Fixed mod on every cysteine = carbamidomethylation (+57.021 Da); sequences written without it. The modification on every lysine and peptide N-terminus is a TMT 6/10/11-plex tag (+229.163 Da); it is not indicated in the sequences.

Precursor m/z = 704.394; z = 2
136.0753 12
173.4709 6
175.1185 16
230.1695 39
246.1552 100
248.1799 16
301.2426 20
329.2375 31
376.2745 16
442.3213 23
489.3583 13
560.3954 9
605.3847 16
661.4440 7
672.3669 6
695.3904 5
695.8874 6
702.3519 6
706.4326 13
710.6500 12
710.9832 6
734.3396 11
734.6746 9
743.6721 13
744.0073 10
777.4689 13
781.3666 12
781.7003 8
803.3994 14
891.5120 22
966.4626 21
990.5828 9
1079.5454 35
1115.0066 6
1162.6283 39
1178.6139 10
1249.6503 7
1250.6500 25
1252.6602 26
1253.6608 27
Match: VLYTANVGDAR
Est. probability: 99%
Elemental formula: C59[13C]4H103N16[15N]O19 | Explained intensity: 63% | Bond coverage: 9 of 10 | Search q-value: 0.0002 | Organism: Chaetomium thermophilum | Measured neutral mass: 1406.773 Da | Order not shown by the fragments: G8-D9
Peak identities:
immonium Y 136.0753
y1 175.1185
intact tag 230.1695
y2 246.1552
a1 301.2426
b1 329.2375
b2 442.3213
b3 605.3847
precursor-H2O^2+ 695.3904
precursor-H2O^2+ M+1 695.8874
y7 702.3519
b4 706.4326
b5 777.4689
y8 803.3994
b6 891.5120
y9 966.4626
b7 990.5828
y10 1079.5454
b9 1162.6283

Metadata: Organism: Thermochaetoides thermophila. Sample conditions: strain: CGMCC 3.17990; material: mycelium; medium: CCM medium; time: 3 days growth; temperature: 30, 50 and 55 °C mixed in one TMT set; fraction: 10. Enzyme used for proteolysis: trypsin. The peptide ions were fragmented by HCD; the mass spectrometer was Q Exactive Plus.